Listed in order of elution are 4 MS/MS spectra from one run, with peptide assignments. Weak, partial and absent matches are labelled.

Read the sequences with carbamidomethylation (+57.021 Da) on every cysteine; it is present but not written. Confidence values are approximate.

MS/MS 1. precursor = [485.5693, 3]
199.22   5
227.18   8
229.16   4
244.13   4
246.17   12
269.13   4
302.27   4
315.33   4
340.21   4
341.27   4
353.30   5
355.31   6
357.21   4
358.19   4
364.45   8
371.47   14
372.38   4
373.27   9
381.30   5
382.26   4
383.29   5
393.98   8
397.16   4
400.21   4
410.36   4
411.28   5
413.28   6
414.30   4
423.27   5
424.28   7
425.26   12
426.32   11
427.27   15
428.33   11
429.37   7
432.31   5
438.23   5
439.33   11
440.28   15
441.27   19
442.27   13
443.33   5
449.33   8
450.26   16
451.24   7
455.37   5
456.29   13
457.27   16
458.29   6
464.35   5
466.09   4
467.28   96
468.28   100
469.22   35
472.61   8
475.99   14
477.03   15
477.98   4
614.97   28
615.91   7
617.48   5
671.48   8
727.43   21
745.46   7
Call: [Gln->pyro-Glu]-QDM[Oxidation]TPGGGPGARRR
Match confidence: outside chance
Not ruled out: [Gln->pyro-Glu]-QDMTPGGGP[Oxidation]GARRR [outside chance]
Localization is not certain.
Explained peaks, taking the likeliest candidate:
199.22   5 "?"
227.18   8 "b2"
229.16   4 "?"
244.13   4 "?"
246.17   12 "?"
269.13   4 "?"
302.27   4 "?"
315.33   4 "?"
340.21   4 "?"
341.27   4 "?"
353.30   5 "?"
355.31   6 "?"
357.21   4 "?"
358.19   4 "?"
364.45   8 "?"
371.47   14 "?"
372.38   4 "?"
373.27   9 "?"
381.30   5 "?"
382.26   4 "?"
383.29   5 "?"
393.98   8 "?"
397.16   4 "?"
400.21   4 "?"
410.36   4 "?"
411.28   5 "?"
413.28   6 "?"
414.30   4 "?"
423.27   5 "?"
424.28   7 "?"
425.26   12 "?"
426.32   11 "?"
427.27   15 "?"
428.33   11 "?"
429.37   7 "?"
432.31   5 "?"
438.23   5 "?"
439.33   11 "?"
440.28   15 "b10-H2O 2+"
441.27   19 "?"
442.27   13 "?"
443.33   5 "?"
449.33   8 "b10 2+"
450.26   16 "?"
451.24   7 "?"
455.37   5 "?"
456.29   13 "?"
457.27   16 "b4-H2O"
458.29   6 "b4-H2O M+1"
464.35   5 "?"
466.09   4 "?"
467.28   96 "?"
468.28   100 "?"
469.22   35 "?"
472.61   8 "?"
475.99   14 "?"
477.03   15 "?"
477.98   4 "?"
614.97   28 "y12 2+"
615.91   7 "?"
617.48   5 "?"
671.48   8 "?"
727.43   21 "?"
745.46   7 "?"

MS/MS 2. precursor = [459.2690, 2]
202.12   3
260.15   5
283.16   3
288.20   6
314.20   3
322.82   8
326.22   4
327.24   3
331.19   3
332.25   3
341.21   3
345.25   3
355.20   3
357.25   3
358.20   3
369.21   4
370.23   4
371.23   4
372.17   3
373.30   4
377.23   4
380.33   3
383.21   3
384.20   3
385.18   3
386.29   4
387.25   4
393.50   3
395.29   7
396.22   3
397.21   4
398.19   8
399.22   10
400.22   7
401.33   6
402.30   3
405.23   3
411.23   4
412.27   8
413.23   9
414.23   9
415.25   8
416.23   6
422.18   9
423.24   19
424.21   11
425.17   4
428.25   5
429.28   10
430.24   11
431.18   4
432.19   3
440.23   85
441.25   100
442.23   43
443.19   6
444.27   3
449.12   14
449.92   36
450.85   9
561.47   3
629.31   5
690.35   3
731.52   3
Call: MRVSGVLR
Match confidence: uncertain
Explained peaks:
202.12   3 "?"
260.15   5 "a2"
283.16   3 "?"
288.20   6 "?"
314.20   3 "?"
322.82   8 "?"
326.22   4 "?"
327.24   3 "?"
331.19   3 "?"
332.25   3 "?"
341.21   3 "?"
345.25   3 "?"
355.20   3 "?"
357.25   3 "?"
358.20   3 "?"
369.21   4 "?"
370.23   4 "?"
371.23   4 "?"
372.17   3 "?"
373.30   4 "?"
377.23   4 "?"
380.33   3 "?"
383.21   3 "?"
384.20   3 "?"
385.18   3 "?"
386.29   4 "?"
387.25   4 "?"
393.50   3 "?"
395.29   7 "?"
396.22   3 "?"
397.21   4 "?"
398.19   8 "?"
399.22   10 "?"
400.22   7 "?"
401.33   6 "?"
402.30   3 "?"
405.23   3 "?"
411.23   4 "?"
412.27   8 "?"
413.23   9 "?"
414.23   9 "?"
415.25   8 "?"
416.23   6 "?"
422.18   9 "?"
423.24   19 "?"
424.21   11 "?"
425.17   4 "?"
428.25   5 "?"
429.28   10 "?"
430.24   11 "?"
431.18   4 "?"
432.19   3 "?"
440.23   85 "?"
441.25   100 "?"
442.23   43 "?"
443.19   6 "?"
444.27   3 "?"
449.12   14 "?"
449.92   36 "precursor-H2O 2+"
450.85   9 "?"
561.47   3 "?"
629.31   5 "?"
690.35   3 "?"
731.52   3 "?"

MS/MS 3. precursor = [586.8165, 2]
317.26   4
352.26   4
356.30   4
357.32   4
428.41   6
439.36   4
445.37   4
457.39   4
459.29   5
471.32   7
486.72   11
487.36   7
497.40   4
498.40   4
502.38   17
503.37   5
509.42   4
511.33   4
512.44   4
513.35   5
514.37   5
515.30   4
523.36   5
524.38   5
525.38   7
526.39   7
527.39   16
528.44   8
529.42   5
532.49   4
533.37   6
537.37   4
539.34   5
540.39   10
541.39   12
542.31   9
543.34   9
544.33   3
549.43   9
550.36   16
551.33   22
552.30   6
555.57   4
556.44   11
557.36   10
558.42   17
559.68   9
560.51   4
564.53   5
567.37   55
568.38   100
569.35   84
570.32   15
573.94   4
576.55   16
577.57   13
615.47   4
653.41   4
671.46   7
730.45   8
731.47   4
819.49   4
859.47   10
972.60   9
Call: DEIEAAVKAAR
Match confidence: probable
Calculated monoisotopic mass: 1171.6197 Da | Error: -1.1 ppm | Backbone bonds with an ion: 4 of 10 | From protein: 2-aminomuconic semialdehyde dehydrogenase (ALDH8A1, Q9H2A2) | Organism: Homo sapiens | Order not fixed by the main ion series: D1-E4, A6-V7, A9-R11
Explained peaks:
317.26   4 "y3"
352.26   4 "?"
356.30   4 "?"
357.32   4 "?"
428.41   6 "y4-NH3"
439.36   4 "?"
445.37   4 "y4"
457.39   4 "?"
459.29   5 "a4"
471.32   7 "?"
486.72   11 "?"
487.36   7 "b4"
497.40   4 "?"
498.40   4 "?"
502.38   17 "?"
503.37   5 "?"
509.42   4 "?"
511.33   4 "?"
512.44   4 "?"
513.35   5 "?"
514.37   5 "?"
515.30   4 "?"
523.36   5 "?"
524.38   5 "?"
525.38   7 "?"
526.39   7 "?"
527.39   16 "y5-NH3"
528.44   8 "?"
529.42   5 "?"
532.49   4 "?"
533.37   6 "?"
537.37   4 "?"
539.34   5 "?"
540.39   10 "b5-H2O"
541.39   12 "?"
542.31   9 "?"
543.34   9 "?"
544.33   3 "?"
549.43   9 "?"
550.36   16 "?"
551.33   22 "?"
552.30   6 "?"
555.57   4 "?"
556.44   11 "?"
557.36   10 "?"
558.42   17 "b5"
559.68   9 "?"
560.51   4 "?"
564.53   5 "?"
567.37   55 "?"
568.38   100 "?"
569.35   84 "?"
570.32   15 "?"
573.94   4 "?"
576.55   16 "?"
577.57   13 "?"
615.47   4 "y6"
653.41   4 "?"
671.46   7 "?"
730.45   8 "?"
731.47   4 "?"
819.49   4 "?"
859.47   10 "?"
972.60   9 "?"

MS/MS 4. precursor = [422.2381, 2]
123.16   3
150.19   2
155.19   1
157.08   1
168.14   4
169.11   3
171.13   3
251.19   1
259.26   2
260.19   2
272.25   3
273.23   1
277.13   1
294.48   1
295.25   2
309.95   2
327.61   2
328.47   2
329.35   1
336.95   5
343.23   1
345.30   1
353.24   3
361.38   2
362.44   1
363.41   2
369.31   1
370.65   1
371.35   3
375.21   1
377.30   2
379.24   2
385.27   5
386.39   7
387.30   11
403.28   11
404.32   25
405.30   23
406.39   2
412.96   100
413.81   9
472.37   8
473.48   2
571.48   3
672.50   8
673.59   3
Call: GLKSADPR
Match confidence: probable
Calculated monoisotopic mass: 842.4610 Da | Error: +0.7 ppm | Backbone bonds with an ion: 4 of 7 | From protein: Glutathione S-transferase LANCL1 (LANCL1, O43813) | Organism: Homo sapiens | Order not fixed by the main ion series: G1-L2, K3-S4, P7-R8
Explained peaks:
123.16   3 "?"
150.19   2 "?"
155.19   1 "?"
157.08   1 "?"
168.14   4 "?"
169.11   3 "?"
171.13   3 "b2"
251.19   1 "?"
259.26   2 "?"
260.19   2 "?"
272.25   3 "y2"
273.23   1 "?"
277.13   1 "?"
294.48   1 "?"
295.25   2 "?"
309.95   2 "?"
327.61   2 "?"
328.47   2 "?"
329.35   1 "?"
336.95   5 "?"
343.23   1 "?"
345.30   1 "?"
353.24   3 "?"
361.38   2 "?"
362.44   1 "?"
363.41   2 "?"
369.31   1 "?"
370.65   1 "?"
371.35   3 "?"
375.21   1 "?"
377.30   2 "?"
379.24   2 "?"
385.27   5 "?"
386.39   7 "b4"
387.30   11 "y3"
403.28   11 "?"
404.32   25 "?"
405.30   23 "?"
406.39   2 "?"
412.96   100 "precursor-H2O 2+"
413.81   9 "?"
472.37   8 "?"
473.48   2 "?"
571.48   3 "?"
672.50   8 "?"
673.59   3 "?"

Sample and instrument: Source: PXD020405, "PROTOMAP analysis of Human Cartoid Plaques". Organism: Homo sapiens. The study compares the proteome of ruptured (ulcerated) regions of human carotid atherosclerotic plaques with stable plaque tissue from the same specimens, using the PROTOMAP approach. Sample details: material: carotid atherosclerotic plaque tissue; clinical group: carotid atherosclerosis; method: SDS-PAGE in-gel tryptic digest, label-free LC-MS/MS; fraction: gel band 22. Cleavage enzyme: trypsin. Frag. method: CID. Fragment m/z values are accurate only to about 0.5.